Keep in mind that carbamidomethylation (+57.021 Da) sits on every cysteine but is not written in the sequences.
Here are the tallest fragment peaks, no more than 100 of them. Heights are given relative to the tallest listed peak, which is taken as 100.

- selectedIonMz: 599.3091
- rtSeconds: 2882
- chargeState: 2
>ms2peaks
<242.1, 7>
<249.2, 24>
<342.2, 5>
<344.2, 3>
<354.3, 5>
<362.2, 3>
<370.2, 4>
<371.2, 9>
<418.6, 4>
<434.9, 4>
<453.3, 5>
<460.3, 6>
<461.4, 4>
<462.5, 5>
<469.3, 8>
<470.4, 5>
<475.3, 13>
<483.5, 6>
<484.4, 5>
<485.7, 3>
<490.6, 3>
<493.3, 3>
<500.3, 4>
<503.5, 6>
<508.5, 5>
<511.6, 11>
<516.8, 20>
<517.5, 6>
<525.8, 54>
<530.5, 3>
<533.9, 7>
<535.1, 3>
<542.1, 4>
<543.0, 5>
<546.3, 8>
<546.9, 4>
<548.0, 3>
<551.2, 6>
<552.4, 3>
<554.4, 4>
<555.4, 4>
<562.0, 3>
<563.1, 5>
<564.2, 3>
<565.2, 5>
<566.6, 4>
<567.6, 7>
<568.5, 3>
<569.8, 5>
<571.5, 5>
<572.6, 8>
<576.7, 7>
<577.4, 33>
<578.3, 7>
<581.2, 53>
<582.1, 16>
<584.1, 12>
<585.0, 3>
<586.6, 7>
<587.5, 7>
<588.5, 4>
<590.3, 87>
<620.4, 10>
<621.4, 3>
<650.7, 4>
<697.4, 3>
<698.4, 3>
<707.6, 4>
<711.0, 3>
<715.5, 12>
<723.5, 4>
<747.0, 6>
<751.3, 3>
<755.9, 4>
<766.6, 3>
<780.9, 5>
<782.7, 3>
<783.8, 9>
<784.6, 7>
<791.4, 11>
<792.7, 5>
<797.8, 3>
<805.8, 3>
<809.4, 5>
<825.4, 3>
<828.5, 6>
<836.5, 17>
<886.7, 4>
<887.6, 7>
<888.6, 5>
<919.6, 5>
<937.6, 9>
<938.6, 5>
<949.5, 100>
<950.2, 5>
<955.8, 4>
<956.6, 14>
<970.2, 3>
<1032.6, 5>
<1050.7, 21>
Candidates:
  LQQIHSEITE	0.99
Chemical formula: C51H84N14O19; Calculated mass: 1196.6037 Da; Precursor error: -0.1 ppm; Share of listed intensity explained: 44%; Backbone bonds with an ion: 7 of 9; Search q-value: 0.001; Protein: Uncharacterized protein (NWMN_2405, A0A0H3KAI5); Residues: 221-230; Species: Staphylococcus aureus; Stretches of unproven order: L1-Q2, S6-E7
Fragment annotation: 242.1 (b2); 249.2 (y2); 342.2 (a3); 344.2 (y3-H2O); 362.2 (y3); 370.2 (b3); 475.3 (b8²⁺); 483.5 (b4); 525.8 (b9²⁺); 590.3 (precursor-H2O²⁺); 620.4 (b5); 621.4 (b5 iso1); 697.4 (y6-H2O); 715.5 (y6); 828.5 (y7); 836.5 (b7); 949.5 (b8); 956.6 (y8); 1032.6 (b9-H2O); 1050.7 (b9)

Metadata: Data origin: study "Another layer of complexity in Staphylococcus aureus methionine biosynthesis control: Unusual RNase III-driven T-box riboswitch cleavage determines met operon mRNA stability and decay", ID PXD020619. The specimen is from Staphylococcus aureus subsp. aureus str. Newman. Cleavage enzyme: trypsin. MS/MS fragmentation: CID. Fragment masses are of low resolution, good to about 0.5 m/z.